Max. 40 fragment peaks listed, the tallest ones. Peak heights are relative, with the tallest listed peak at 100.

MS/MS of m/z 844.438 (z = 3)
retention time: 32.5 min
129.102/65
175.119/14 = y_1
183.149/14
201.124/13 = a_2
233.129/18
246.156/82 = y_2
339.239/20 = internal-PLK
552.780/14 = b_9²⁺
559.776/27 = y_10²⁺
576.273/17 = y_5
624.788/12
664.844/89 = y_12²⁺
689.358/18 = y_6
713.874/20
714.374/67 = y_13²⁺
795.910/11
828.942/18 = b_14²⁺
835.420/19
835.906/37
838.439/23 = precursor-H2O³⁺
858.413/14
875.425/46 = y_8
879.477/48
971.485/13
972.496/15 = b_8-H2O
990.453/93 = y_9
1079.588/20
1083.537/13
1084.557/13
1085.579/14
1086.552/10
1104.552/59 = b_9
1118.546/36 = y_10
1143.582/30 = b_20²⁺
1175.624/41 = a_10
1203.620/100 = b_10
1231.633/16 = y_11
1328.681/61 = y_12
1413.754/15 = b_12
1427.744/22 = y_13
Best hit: EVLMRVDFNVPLKDGEITNDAR, 90%
Elemental formula: C109H179N31O36S; Monoisotopic mass: 2530.2850 Da; Matched intensity: 73%; Cleavages seen: 10 of 21; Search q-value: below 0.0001; Source protein: Phosphoglycerate kinase (pgk, B2UKW8); Order not fixed by the main ion series: E1-N9, G15-E16, T18-D20

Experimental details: The sample is from Akkermansia muciniphila ATCC BAA-835. Conditions of this sample: strain: MucT (ATCC BAA-835); material: cells; medium: basal medium; treatment: vehicle control; time: 21 h. Digest: trypsin. Fragmentation was carried out by HCD, with Orbitrap Exploris 480 as the instrument.